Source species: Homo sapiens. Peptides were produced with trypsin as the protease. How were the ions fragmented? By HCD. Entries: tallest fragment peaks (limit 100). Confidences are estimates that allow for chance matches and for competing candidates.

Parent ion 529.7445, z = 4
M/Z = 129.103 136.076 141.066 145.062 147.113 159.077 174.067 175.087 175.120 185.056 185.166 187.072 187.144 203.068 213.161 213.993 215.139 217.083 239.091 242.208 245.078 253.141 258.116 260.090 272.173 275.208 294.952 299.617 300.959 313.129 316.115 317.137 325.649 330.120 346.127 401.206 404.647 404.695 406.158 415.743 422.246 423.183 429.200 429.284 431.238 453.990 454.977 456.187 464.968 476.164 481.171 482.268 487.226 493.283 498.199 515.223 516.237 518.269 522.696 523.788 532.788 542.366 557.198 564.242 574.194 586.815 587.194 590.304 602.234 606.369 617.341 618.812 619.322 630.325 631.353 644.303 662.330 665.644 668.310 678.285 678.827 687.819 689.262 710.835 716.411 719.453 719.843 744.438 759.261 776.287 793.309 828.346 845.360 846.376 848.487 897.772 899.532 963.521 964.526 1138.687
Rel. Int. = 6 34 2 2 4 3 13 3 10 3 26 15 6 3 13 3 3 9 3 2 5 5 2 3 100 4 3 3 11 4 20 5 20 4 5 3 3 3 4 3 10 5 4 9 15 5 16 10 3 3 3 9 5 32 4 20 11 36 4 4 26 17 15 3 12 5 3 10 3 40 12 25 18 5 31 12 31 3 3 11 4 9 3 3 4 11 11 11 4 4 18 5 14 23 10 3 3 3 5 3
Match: NDREYDSGDTDEIIAM(ox)KK
Estimated probability: 99%
Not ruled out: none
Elemental formula: C86H138N24O36S
Calculated monoisotopic mass: 2114.9426 Da
Mass error: +3.0 ppm
Share of listed intensity explained: 37%
Residues the ladder does not order: N1-E4
Interpreted peaks:
129.103,y1-H2O
136.076,imm. Y
147.113,y1
258.116,b4++
260.090,internal-DSG
275.208,y2
346.127,internal-TDE
415.743,y7-H2O++
422.246,y3
429.284,y4-CH4SO
482.268,y8++
487.226,a4
493.283,y4
498.199,b4-NH3
515.223,b4
523.788,y9-H2O++
532.788,y9++
542.366,y5-CH4SO
564.242,internal-DREY
586.815,y11-CH4SO++
590.304,y10++
606.369,y5
618.812,y11++
662.330,y12++
678.285,b5
710.835,y13-H2O++
719.453,y6
719.843,y13++
776.287,b6-NH3
793.309,b6
848.487,y7
963.521,y8